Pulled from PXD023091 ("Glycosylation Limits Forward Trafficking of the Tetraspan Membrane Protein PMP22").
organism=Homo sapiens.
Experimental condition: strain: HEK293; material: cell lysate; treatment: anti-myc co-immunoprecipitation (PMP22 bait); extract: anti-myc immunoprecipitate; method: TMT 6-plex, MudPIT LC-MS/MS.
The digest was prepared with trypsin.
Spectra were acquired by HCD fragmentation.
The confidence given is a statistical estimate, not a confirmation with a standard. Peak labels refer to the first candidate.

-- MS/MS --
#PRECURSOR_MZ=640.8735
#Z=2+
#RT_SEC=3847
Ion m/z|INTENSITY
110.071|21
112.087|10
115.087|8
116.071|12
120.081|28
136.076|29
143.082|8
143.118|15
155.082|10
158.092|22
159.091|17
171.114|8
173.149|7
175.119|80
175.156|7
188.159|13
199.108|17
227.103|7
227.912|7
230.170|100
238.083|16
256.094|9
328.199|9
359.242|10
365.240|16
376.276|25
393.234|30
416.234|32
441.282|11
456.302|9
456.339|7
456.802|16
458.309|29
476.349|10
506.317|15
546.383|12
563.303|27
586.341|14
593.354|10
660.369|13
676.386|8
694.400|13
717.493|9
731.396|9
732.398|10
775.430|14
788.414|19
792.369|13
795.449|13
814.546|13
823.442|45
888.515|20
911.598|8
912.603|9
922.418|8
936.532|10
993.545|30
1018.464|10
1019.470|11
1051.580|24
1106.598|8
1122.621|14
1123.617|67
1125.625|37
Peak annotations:
175.119,y1
458.309,y4
775.430,y7
888.515,y8
393.234,b1
506.317,b2
593.354,b3
694.400,b4
823.442,b5
936.532,b6
993.545,b7
158.092,y1-17
328.199,y3-17
441.282,y4-17
676.386,b4-18
365.240,a1
795.449,a5
112.087,imm R-17
136.076,imm Y
230.170,intact tag
Proposed sequence: (tmt)-YISTELGIR [very strong, 99%]
Elemental formula: C55[13C]4H98N13[15N]O17
Calculated monoisotopic mass: 1279.7339 Da
Explained intensity: 44%
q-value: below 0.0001
Neutral mass: 1279.732 Da
Residues whose order the peaks leave open: none